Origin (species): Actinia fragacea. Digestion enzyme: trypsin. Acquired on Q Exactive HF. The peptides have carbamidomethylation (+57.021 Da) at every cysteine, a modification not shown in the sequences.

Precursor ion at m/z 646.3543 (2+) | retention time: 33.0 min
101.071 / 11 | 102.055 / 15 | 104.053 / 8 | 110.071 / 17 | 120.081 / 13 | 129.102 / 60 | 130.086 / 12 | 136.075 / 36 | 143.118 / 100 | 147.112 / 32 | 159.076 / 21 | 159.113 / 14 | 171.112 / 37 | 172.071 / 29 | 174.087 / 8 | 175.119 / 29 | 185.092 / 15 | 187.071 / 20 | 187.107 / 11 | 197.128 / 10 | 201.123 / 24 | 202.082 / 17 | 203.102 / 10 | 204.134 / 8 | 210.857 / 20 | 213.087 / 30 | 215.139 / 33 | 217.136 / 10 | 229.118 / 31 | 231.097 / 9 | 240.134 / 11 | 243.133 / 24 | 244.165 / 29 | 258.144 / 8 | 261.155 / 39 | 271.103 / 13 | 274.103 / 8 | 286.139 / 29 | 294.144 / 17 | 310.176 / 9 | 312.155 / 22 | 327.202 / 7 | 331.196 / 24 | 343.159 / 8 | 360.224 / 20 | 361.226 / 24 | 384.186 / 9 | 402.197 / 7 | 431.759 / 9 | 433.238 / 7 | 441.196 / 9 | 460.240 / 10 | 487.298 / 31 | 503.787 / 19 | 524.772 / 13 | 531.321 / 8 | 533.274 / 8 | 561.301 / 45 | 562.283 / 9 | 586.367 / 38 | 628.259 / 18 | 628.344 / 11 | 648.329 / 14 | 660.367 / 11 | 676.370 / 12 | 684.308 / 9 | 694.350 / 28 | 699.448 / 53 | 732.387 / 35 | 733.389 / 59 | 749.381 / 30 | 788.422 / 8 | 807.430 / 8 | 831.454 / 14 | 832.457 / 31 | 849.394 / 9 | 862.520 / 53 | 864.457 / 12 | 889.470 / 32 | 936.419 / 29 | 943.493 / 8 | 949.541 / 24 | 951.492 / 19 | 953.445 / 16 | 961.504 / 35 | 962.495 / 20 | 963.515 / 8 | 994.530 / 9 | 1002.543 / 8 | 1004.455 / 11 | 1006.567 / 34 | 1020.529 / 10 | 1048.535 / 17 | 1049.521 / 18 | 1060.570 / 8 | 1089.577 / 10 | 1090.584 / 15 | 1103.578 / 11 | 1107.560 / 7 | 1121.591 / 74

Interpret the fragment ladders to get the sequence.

Neutral precursor mass: 1290.694 Da, from m/z 646.3543 at charge 2+.

From a start of water plus a proton (19.018), the y ions read from the C-terminal end:
y1 147.112: +128.094 = K
y3 331.196: +184.084 = tentatively P + S, order unknown
y4 487.298: +156.102 = R
y5 586.367: +99.069 = V
y6 699.448: +113.081 = L/I
y7 862.520: +163.072 = Y
y8 949.541: +87.021 = S
y9 1006.567: +57.026 = G
y10 1121.591: +115.024 = D
Gap between the last y ion and the whole peptide (MH+): 170.11 = tentatively A + V, or G + L/I, order unknown

b fragments, read from the N-terminus, starting with one proton (1.007):
b2 171.112: +170.105 = tentatively A + V, or G + L/I, order unknown
b3 286.139: +115.027 = D
b4 343.159: +57.020 = G
b? 961.504: +618.345 = a stretch of undetermined residues
Remaining mass between the last b ion and MH+ - H2O: 312.19 = possibly R + R

Together the steps give (170.105 Da)DGSYLVR(184.084 Da)K, with each open stretch written as its mass. L stands for leucine or isoleucine, which have the same mass.

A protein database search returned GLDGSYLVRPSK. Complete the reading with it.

170.105: GL, 170.106 by calculation
184.084: PS, 184.085 by calculation
Peptide mass: 1290.693 Da (calculated).

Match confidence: 0.98
Fragment assignments:
m/z 147.112: y1
m/z 331.196: y3
m/z 487.298: y4
m/z 586.367: y5
m/z 699.448: y6
m/z 862.520: y7
m/z 431.759: y7²⁺
m/z 949.541: y8
m/z 1006.567: y9
m/z 503.787: y9²⁺
m/z 1121.591: y10
m/z 561.301: y10²⁺
m/z 171.112: b2
m/z 286.139: b3
m/z 343.159: b4
m/z 961.504: b9
m/z 129.102: y1-H2O
m/z 130.086: y1-NH3
m/z 1103.578: y10-H2O
m/z 943.493: b9-H2O
m/z 143.118: a2
m/z 258.144: a3
m/z 136.075: imm. Y